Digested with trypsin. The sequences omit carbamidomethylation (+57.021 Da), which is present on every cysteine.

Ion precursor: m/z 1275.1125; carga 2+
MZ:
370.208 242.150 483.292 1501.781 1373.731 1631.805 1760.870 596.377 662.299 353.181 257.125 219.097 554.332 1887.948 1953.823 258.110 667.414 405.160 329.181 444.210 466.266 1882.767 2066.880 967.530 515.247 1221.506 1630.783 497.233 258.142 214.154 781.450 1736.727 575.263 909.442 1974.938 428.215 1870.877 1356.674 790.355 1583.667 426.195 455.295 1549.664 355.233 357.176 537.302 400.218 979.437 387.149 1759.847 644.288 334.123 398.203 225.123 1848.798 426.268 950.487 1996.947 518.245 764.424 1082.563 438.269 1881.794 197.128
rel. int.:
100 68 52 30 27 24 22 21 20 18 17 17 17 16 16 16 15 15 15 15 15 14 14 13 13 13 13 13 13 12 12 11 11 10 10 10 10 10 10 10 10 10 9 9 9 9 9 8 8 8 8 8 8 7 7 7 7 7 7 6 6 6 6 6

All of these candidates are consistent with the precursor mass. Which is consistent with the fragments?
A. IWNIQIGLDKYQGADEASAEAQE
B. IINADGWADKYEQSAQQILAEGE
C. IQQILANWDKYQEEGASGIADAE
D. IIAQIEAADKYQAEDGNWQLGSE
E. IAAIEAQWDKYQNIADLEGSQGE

Answer: C

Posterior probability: 99%
What each peak is: 214.154 a2, 219.097 y2, 225.123 b2-NH3, 242.150 b2, 257.125 internal QQ, 258.110 internal QE, 329.181 internal ASGI, 334.123 y3, 353.181 b3-NH3, 355.233 internal QIL, 357.176 internal GIAD, 370.208 b3, 387.149 y4-H2O, 405.160 y4, 426.268 internal QILA, 455.295 a4, 466.266 b4-NH3, 483.292 b4, 518.245 y5, 575.263 y6, 596.377 b5, 644.288 y7-H2O, 662.299 y7, 667.414 b6, 764.424 b7-NH3, 781.450 b7, 790.355 y9, 967.530 b8, 1082.563 b9, 1356.674 b11-NH3, 1373.731 b11, 1501.781 b12, 1759.847 b14, 1870.877 b16-NH3, 1887.948 b16, 1953.823 y18, 1974.938 b17